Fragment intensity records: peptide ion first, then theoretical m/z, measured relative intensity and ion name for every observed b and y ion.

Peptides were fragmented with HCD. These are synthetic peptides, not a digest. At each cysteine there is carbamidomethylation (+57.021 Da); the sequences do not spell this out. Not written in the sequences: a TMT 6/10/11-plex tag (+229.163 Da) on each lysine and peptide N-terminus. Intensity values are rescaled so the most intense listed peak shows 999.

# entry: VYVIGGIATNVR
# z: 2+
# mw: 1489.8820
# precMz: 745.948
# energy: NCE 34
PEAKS
329.239 (999) (b1)
492.302 (659) (b2)
591.370 (629) (b3)
1162.658 (579) (y11)
787.442 (559) (y8)
900.526 (440) (y9)
175.119 (330) (y1)
704.454 (330) (b4)
818.497 (320) (b6)
999.595 (260) (y10)
931.581 (140) (b7)
730.421 (110) (y7)
761.476 (110) (b5)
1002.619 (90) (b8)
560.315 (70) (y5)
274.187 (50) (y2)
489.278 (40) (y4)
1103.666 (40) (b9)
1217.709 (40) (b10)
388.230 (30) (y3)
673.399 (30) (y6)
1316.778 (30) (b11)

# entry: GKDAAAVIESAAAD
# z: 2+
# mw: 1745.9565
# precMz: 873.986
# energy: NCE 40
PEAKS
536.332 (999) (b7++)
592.874 (317) (b8++)
657.395 (270) (b9++)
972.588 (129) (b6)
700.911 (94) (b10++)
759.477 (82) (b3)
901.551 (82) (b5)
1071.656 (82) (b7)
205.082 (59) (y2)
830.514 (35) (b4)
1184.740 (24) (b8)
644.450 (12) (b2)

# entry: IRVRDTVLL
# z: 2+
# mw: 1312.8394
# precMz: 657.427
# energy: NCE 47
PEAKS
377.766 (999) (b4++)
435.280 (999) (b5++)
343.254 (749) (b1)
245.186 (599) (y2)
132.102 (450) (y1)
485.803 (450) (b6++)
486.303 (400) (y8++)
598.424 (400) (b3)
535.338 (350) (b7++)
591.880 (200) (b8++)
815.499 (200) (y7)
716.430 (100) (y6)
344.254 (50) (y3)
971.600 (50) (y8)